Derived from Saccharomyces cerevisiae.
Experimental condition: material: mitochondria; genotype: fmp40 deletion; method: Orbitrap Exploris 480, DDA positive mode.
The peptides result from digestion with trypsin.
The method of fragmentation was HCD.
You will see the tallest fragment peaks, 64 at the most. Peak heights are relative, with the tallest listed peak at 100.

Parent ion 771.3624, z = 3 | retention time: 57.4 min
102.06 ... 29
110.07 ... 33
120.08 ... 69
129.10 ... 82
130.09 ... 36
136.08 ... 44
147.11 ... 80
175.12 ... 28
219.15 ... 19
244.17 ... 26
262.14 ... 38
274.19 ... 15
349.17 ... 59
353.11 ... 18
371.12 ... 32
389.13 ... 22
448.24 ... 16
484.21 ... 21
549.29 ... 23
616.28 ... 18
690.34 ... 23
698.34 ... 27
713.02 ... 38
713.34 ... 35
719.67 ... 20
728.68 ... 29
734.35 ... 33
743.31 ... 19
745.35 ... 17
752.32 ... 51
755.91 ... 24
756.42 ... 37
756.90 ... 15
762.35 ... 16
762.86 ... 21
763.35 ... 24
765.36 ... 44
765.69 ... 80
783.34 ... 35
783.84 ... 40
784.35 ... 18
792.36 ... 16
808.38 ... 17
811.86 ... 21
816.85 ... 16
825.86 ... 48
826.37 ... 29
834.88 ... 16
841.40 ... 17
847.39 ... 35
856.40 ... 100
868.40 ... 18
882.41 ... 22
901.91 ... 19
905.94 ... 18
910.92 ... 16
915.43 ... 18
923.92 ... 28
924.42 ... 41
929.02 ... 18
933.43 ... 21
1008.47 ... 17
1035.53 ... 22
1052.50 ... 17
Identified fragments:
147.11,y1 +K
262.14,y2 +D
349.17,y3 +S
448.24,y4 +V
549.29,y5 +T
856.40,y17^2+
905.94,y18^2+ +V
389.13,b4
698.34,b7 +IVP
129.10,y1-H2O
130.09,y1-NH3
847.39,y17-H2O^2+
371.12,b4-H2O
484.21,b5-H2O
102.06,a1
765.36,precursor-H2O^3+
765.69,precursor-NH3^3+
120.08,immonium F
Proposed peptides:
1) EDGSIVPGPSVGGSPEFITVSDK plus a calcium ion in place of two protons (+37.947 Da), site not determined: possible